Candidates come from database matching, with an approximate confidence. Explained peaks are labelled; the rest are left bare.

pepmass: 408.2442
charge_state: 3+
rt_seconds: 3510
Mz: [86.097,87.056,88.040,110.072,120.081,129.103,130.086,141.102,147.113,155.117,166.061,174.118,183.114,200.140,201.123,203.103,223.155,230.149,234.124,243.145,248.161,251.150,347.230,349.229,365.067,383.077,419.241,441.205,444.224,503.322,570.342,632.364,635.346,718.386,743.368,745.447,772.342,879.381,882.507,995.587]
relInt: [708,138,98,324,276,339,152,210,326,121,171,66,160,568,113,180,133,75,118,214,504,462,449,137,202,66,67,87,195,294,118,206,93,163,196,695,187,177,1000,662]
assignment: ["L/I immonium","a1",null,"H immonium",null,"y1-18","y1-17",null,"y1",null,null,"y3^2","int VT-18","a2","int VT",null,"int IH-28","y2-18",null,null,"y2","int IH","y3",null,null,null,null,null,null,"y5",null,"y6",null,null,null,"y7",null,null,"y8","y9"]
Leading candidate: NIIHLEGVVTK (firm)
Modifications: none | Mass error: +2.2 ppm | Share of listed intensity explained: 71% | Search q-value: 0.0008 | Order not shown by the fragments: N1-I2, G7-V8

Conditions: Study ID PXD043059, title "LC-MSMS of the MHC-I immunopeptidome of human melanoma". Source organism: Homo sapiens. Experimental condition: extract: MHC class I immunoprecipitated peptides. The analysis was done without digesting the sample with a protease. Mass spectrometer: orbitrap.